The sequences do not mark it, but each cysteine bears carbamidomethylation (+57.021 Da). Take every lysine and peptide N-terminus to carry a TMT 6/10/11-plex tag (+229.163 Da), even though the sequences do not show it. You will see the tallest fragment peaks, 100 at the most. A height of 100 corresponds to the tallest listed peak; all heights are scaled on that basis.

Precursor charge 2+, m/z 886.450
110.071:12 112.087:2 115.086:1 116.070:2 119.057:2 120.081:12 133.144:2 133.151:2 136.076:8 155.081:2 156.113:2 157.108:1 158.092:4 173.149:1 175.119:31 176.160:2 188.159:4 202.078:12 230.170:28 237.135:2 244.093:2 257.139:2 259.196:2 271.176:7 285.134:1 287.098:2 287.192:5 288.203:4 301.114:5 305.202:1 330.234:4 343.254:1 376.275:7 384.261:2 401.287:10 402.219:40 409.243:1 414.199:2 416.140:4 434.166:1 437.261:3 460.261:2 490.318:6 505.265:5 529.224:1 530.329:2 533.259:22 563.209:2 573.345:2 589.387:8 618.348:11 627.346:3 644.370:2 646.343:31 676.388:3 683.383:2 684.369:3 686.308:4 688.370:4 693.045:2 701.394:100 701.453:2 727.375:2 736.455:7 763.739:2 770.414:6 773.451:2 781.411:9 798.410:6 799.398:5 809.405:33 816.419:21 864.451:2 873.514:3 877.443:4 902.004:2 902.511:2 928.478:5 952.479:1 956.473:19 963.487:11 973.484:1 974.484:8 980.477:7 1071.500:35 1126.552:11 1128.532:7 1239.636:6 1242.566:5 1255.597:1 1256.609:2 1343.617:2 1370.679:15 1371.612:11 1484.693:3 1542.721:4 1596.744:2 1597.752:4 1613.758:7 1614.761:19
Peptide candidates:
1. GDMLYFN(deam)GNEILR [firm, 99%]
Monoisotopic mass: 1770.8814 Da
Bonds covered: 12 of 12
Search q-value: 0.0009
Fragment annotation:
701.394  y6
402.219  b2
1071.500  b7
809.405  b5
646.343  b4
175.119  y1
230.170  intact tag
533.259  b3
816.419  y7
956.473  b6
1370.679  y11
120.081  immonium F
1126.552  y9
963.487  y8
1371.612  b10
618.348  a4
401.287  y3
781.411  a5
136.076  immonium Y
1128.532  b8
271.176  y2-17
1239.636  y10
798.410  y7-18
505.265  a3
301.114  GNE internal
287.192  b1
799.398  y7-17
928.478  a6
1242.566  b9
877.443  precursor-18^2
288.203  y2
158.092  y1-17
416.140  N(deam)GNE internal
1484.693  b11
684.369  y6-17
627.346  y5-17
244.093  NE internal
112.087  immonium R-17
414.199  GNEI internal
1343.617  a10
259.196  a1
384.261  y3-17
644.370  y5
287.098  N(deam)GN internal
530.329  y4
683.383  y6-18
157.108  y1-18
434.166  FN(deam)GN internal

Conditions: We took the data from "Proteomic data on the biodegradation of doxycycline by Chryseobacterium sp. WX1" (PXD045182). This sample is of Chryseobacterium sp. P567 origin. Conditions of this sample: strain: WX1; material: cells; time: 24 h; medium: doxycycline degradation medium. The protein sample was treated with trypsin for digestion. Which instrument and fragmentation? Orbitrap Exploris 480 and HCD.